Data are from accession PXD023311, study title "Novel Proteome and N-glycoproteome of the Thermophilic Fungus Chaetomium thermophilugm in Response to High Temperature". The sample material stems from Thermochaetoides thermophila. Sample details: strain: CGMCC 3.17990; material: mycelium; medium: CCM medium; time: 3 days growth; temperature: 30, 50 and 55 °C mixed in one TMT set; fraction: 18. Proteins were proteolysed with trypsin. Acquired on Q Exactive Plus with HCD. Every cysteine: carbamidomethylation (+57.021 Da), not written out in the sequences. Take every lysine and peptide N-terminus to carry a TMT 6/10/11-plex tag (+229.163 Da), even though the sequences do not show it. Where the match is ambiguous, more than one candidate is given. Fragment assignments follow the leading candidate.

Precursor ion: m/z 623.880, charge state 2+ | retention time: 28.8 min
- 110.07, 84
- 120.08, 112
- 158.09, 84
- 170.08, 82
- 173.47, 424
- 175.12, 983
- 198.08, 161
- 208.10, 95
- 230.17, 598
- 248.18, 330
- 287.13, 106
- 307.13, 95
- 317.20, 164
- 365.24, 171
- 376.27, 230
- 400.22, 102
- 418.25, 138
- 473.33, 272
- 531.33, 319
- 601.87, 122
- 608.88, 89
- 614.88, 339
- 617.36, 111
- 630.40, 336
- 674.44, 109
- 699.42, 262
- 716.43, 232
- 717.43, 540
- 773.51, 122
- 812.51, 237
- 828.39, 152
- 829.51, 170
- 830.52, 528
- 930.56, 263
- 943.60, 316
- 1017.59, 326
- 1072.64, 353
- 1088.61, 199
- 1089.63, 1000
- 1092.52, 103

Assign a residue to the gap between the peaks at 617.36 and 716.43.
Gap 99.07: valine (V), residue mass 99.07.

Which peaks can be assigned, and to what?
y1-NH3+ 158.09; y1+ 175.12; whole tag 230.17; y2-NH3+ 287.13; b1+ 317.20; y3-NH3+ 400.22; b2+ 418.25; b3+ 531.33; parent-H2O++ 614.88; y5+ 617.36; b4+ 630.40; b5-H2O+ 699.42; y6+ 716.43; b5+ 717.43; b6-H2O+ 812.51; y7+ 829.51; b6+ 830.52; y8+ 930.56; b7+ 943.60; b8+ 1072.64

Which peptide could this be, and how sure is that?
#1 STIVSLLER, probability 99%

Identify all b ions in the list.
b1, b2, b3, b4, b5, b6, b7 and b8.

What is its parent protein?
Uncharacterized protein (CTHT_0072760, G0SG01, Chaetomium thermophilum), residues 1062 to 1070.

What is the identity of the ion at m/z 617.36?
The identity of the m/z 617.36 peak is y5+: the last 5 residues (SLLER), charge 1+.